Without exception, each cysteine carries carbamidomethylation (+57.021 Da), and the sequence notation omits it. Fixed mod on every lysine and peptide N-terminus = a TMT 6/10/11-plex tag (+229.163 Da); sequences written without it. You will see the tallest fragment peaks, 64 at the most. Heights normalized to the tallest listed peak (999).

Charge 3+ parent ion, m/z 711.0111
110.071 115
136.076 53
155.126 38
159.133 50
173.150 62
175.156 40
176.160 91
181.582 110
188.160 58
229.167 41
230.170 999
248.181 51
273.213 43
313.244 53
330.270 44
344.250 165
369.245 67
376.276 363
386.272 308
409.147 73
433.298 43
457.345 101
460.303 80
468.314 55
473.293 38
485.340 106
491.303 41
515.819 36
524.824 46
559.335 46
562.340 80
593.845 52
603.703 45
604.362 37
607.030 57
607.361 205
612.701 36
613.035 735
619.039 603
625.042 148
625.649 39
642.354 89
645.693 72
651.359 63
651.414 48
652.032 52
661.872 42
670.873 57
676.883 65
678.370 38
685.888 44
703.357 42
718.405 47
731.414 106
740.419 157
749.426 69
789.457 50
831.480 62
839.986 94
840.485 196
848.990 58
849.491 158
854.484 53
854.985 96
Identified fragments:
whole tag: 230.170
y1: 376.276
b1: 386.272
a2: 457.345
y4^2+: 460.303
b2-NH3: 468.314
y2-H2O: 473.293
b2: 485.340
y2: 491.303
y5-H2O^2+: 515.819
y5^2+: 524.824
y6-H3PO4^2+: 559.335
y3: 562.340
b4-H3PO4: 651.414
ID: RVPS(+79.97)S(+79.97)S(+79.97)EKADK
Match probability: 98%
Lower-ranked matches: none found
Chemical formula: C73[13C]12H149N19[15N]3O34P3
Explained intensity: 33%
Cleavages seen: 7 of 10
Protein match: Uncharacterized protein (PF3D7_0932000, C0H583)
Protein's organism: Plasmodium falciparum
Observed mass: 2130.011 Da
Order taken from the database: P3-S6

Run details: Organism of origin: Plasmodium falciparum 3D7. Cleaved with trypsin. Mass spectrometer Orbitrap Eclipse, fragmentation HCD.